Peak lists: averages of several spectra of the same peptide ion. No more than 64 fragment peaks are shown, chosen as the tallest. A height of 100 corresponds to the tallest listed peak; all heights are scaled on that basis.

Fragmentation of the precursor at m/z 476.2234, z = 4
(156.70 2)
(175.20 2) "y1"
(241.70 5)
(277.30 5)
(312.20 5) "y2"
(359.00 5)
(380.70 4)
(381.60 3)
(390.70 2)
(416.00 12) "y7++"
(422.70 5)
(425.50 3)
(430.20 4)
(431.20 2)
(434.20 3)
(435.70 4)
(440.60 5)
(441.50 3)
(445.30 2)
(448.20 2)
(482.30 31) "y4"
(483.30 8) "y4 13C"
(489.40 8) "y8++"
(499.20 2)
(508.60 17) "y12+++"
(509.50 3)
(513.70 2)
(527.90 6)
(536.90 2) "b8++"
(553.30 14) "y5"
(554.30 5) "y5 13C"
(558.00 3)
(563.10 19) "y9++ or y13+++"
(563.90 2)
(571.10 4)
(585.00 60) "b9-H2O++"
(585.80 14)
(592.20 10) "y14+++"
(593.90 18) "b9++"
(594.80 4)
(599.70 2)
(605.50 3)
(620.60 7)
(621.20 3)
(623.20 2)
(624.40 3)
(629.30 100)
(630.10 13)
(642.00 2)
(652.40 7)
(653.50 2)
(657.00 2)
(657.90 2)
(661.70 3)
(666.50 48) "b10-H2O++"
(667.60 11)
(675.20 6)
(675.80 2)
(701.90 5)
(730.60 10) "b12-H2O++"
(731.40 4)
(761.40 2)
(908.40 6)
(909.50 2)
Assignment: QSYFHDFFNYAGIHR
ID confidence: 99%
Also possible: none found
Intensity explained: 48%
Bonds covered: 9 of 14
Order taken from the database: S2-Y3, F4-F7, G12-I13

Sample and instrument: Organism: Escherichia coli. Precursors were fragmented using CID. The fragment scans are low resolution (about ±0.5 m/z).